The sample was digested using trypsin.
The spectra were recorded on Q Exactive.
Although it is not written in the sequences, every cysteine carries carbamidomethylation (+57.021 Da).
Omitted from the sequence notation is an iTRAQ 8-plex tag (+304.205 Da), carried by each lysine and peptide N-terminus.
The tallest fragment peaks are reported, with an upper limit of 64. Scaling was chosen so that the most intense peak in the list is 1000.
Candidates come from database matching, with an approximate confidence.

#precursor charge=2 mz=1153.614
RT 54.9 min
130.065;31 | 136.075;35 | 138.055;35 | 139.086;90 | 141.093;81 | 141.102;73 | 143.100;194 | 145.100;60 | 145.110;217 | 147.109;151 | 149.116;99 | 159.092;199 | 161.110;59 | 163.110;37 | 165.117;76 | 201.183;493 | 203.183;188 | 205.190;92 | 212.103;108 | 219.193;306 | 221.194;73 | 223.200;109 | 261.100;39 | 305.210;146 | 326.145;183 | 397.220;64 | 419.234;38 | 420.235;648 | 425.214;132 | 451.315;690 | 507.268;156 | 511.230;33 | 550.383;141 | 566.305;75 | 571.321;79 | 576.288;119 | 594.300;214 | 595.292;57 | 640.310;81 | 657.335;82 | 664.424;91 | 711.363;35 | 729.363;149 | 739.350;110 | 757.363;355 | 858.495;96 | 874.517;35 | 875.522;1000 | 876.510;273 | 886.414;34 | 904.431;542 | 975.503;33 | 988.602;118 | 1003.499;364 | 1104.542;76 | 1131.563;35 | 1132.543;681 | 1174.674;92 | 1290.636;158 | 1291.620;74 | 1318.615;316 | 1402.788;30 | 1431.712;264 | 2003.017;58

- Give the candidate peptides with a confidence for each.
  1. N[Deamidated]SSYFVEWIPNNVK | very strong, 99%

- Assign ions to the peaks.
  136.075 -> imm(Y) | 159.092 -> imm(W) | 212.103 -> int. PN | 305.210 -> tag ion | 326.145 -> int. PNN | 397.220 -> int. WIP | 420.235 -> b1 | 425.214 -> int. PNNV | 451.315 -> y1 | 507.268 -> b2 | 550.383 -> y2 | 566.305 -> a3 | 576.288 -> b3-H2O | 594.300 -> b3 | 664.424 -> y3 | 729.363 -> a4 | 739.350 -> b4-H2O | 757.363 -> b4 | 858.495 -> y5-NH3 | 875.522 -> y5 | 886.414 -> b5-H2O | 904.431 -> b5 | 975.503 -> a6 | 988.602 -> y6 | 1003.499 -> b6 | 1104.542 -> a7 | 1132.543 -> b7 | 1174.674 -> y7 | 1318.615 -> b8 | 1402.788 -> y9 | 1431.712 -> b9

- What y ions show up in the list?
  y1, y2, y3, y5, y6, y7 and y9.